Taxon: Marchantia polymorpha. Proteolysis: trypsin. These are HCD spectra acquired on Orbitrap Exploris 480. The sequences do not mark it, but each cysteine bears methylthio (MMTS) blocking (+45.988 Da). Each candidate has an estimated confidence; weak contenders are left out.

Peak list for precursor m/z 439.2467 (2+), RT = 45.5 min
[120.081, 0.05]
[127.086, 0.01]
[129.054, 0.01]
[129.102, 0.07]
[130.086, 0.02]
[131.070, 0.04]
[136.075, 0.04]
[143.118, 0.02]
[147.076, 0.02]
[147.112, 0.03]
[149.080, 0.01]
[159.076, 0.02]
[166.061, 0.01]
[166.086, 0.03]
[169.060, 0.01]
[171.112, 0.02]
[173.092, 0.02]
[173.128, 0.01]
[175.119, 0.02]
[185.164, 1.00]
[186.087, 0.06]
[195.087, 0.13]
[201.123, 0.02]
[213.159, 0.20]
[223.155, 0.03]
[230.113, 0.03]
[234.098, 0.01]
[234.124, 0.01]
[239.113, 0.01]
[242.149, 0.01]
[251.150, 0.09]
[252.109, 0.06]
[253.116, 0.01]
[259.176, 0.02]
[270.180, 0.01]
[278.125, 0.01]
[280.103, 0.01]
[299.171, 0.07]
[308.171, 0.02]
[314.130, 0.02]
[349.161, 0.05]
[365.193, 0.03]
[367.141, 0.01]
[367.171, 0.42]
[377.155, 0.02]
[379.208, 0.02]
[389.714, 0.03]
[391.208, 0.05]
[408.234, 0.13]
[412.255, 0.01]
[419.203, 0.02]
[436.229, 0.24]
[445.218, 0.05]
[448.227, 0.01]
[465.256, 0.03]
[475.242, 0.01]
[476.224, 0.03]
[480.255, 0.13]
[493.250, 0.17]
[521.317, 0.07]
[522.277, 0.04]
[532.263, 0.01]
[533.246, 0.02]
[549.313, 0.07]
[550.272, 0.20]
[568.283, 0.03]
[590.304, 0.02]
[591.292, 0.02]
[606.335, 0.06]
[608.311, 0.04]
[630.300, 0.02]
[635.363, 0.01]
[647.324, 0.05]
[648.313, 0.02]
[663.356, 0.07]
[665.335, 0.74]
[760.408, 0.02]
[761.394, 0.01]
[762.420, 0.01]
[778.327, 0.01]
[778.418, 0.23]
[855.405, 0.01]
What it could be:
1) VLGQLHGGP - 0.99
Modified residues: none
Molecular formula: C39H64N12O11
Calculated monoisotopic mass: 876.4818 Da
Mass error: -3.3 ppm
Bond coverage: 8 of 8
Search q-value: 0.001
Observed mass: 876.479 Da
Peptide ends: one end was not made by the enzyme
Assignments: y2+ 173.09; y3+ 230.11; y4+ 367.17; y5+ 480.26; y6+ 608.31; y7+ 665.34; y8+ 778.42; y8++ 389.71; b2+ 213.16; b3+ 270.18; b8+ 762.42; y4-H2O+ 349.16; y6-NH3+ 591.29; y7-NH3+ 648.31; y8-NH3+ 761.39; a2+ 185.16; internal-LG-CO 143.12; internal-LG 171.11; internal-GQ 186.09; internal-HG 195.09; internal-LH-CO 223.16; internal-QL 242.15; internal-LH 251.15; internal-HGG 252.11; internal-LGQ 299.17; internal-LHG 308.17; internal-LHGG 365.19; internal-QLH 379.21; internal-LGQL 412.26; internal-GQLH 436.23